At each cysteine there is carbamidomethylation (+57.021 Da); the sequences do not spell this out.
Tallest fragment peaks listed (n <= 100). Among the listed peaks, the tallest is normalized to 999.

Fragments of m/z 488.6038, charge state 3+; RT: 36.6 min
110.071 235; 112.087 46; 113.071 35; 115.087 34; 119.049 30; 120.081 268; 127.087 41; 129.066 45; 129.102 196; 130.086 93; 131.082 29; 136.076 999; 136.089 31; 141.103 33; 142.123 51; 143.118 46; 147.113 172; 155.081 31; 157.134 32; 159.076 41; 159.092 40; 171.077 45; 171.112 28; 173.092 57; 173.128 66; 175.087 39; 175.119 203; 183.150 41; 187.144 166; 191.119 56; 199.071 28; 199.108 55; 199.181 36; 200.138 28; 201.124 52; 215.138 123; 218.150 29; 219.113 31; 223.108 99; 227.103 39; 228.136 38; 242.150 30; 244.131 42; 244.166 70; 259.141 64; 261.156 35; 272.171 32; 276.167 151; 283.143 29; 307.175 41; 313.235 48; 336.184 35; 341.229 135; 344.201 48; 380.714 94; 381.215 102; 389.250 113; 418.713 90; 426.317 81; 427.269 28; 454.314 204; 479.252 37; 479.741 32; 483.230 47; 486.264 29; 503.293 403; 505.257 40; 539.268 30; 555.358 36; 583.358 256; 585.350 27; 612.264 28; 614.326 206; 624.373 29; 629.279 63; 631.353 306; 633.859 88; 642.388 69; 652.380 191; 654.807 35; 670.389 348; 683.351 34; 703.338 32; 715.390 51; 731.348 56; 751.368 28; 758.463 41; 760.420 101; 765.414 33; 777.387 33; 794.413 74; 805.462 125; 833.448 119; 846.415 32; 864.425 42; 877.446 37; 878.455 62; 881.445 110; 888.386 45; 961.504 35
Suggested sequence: RALIESYQNLTR
Conf.: 99%
PTMs: none | Elemental formula: C63H106N20O20 | Calculated mass: 1462.7892 Da | Mass error: +0.2 ppm | Share of listed intensity explained: 56% | Bond coverage: 9 of 11 | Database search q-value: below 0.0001 | Precursor neutral mass: 1462.790 Da | Stretches of unproven order: R1-L3
Ions assigned: Imm-R-NH3 at 112.087; Imm-Y at 136.076; y(1) at 175.119; internal LT-CO at 187.144; internal NL-CO at 200.138; internal LT at 215.138; internal NL at 228.136; y(2)-NH3 at 259.141; y(2) at 276.167; y(5)-H2O++ at 307.175; a(3) at 313.235; b(3) at 341.229; y(3) at 389.250; a(4) at 426.317; b(4) at 454.314; y(4)-NH3 at 486.264; y(4) at 503.293; a(5) at 555.358; b(5) at 583.358; y(5)-NH3 at 614.326; y(5) at 631.353; a(6) at 642.388; b(6)-H2O at 652.380; b(6) at 670.389; y(6)-NH3 at 777.387; y(6) at 794.413; a(7) at 805.462; b(7) at 833.448; y(7)-NH3 at 864.425; y(7) at 881.445; b(8) at 961.504

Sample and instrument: The study covers Homo sapiens and Mus musculus. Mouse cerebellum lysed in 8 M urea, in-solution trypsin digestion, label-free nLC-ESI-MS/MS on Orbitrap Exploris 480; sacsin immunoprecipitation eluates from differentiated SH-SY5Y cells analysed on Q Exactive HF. Sample details: strain: C57BL/6; material: cerebellum; genotype: Sacs knockout; extract: whole tissue lysate (8 M urea); method: Orbitrap Exploris 480. Proteins were subjected to digestion with trypsin. The spectra were recorded with HCD fragmentation.